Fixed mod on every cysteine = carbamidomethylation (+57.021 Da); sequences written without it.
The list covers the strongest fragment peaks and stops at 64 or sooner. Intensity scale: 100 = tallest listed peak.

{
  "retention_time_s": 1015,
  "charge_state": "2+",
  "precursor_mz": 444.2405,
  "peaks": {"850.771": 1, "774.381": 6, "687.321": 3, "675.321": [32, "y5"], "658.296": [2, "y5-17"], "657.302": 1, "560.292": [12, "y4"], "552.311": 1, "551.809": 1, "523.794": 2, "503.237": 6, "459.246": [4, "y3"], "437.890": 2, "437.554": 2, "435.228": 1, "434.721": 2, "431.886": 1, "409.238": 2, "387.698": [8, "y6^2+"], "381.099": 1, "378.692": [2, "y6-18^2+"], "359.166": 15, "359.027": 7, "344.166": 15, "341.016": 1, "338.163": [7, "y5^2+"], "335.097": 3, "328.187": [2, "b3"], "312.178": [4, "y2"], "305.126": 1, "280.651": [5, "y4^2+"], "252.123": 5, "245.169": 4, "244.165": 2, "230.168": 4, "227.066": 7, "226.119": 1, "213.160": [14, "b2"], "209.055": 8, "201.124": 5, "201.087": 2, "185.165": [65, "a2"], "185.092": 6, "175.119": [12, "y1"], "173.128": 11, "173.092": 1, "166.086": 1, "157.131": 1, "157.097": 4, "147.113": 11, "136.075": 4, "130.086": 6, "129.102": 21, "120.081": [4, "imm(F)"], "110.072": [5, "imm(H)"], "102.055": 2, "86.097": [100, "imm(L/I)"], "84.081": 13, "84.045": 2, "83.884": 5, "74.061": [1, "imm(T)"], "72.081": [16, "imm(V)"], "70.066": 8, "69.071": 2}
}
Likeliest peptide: IVDTFHR
P(correct): 0.99
Alternative assignments: -
Elemental formula: C40H62N12O11
Precursor error: +0.4 ppm
Share of listed intensity explained: 58%
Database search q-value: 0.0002
Protein match: Acetyl-CoA carboxylase (PSYICH_LOCUS350, A0A9P0CJ11)
Position in protein: 1285-1291
Species: Psylliodes chrysocephalus
Residues the ladder does not order: none

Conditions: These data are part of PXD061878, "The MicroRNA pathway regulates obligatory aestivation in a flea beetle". Sampled organism(s): Psylliodes chrysocephalus. Sample conditions: material: whole body, adult females (pool of 4). Protease for the digest: trypsin. Instrument: Q Exactive, HCD.